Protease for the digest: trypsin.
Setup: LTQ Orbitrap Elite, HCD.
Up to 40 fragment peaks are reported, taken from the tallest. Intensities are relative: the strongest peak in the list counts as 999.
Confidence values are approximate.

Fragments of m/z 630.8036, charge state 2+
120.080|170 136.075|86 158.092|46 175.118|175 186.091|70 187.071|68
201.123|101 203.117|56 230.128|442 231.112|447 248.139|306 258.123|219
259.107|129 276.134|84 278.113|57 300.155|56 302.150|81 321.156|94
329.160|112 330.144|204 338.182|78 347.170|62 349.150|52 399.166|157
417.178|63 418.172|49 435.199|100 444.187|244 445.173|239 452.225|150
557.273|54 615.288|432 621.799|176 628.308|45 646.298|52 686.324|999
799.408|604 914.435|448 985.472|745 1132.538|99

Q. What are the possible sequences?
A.
* QFADIAYNYR (confidence 99%)

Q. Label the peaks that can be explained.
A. 120.080 = Imm-F; 136.075 = Imm-Y; 158.092 = y1-NH3; 175.118 = y1; 187.071 = internal AD; 248.139 = a2; 258.123 = b2-H2O; 259.107 = b2-NH3; 276.134 = b2; 278.113 = internal YN; 300.155 = internal ADI; 321.156 = y2-NH3; 329.160 = b3-H2O; 330.144 = b3-NH3; 338.182 = y2; 347.170 = b3; 349.150 = internal AYN; 435.199 = y3-NH3; 444.187 = b4-H2O; 445.173 = b4-NH3; 452.225 = y3; 557.273 = b5-H2O; 615.288 = y4; 621.799 = precursor-H2O(2+); 628.308 = b6-H2O; 686.324 = y5; 799.408 = y6; 914.435 = y7; 985.472 = y8; 1132.538 = y9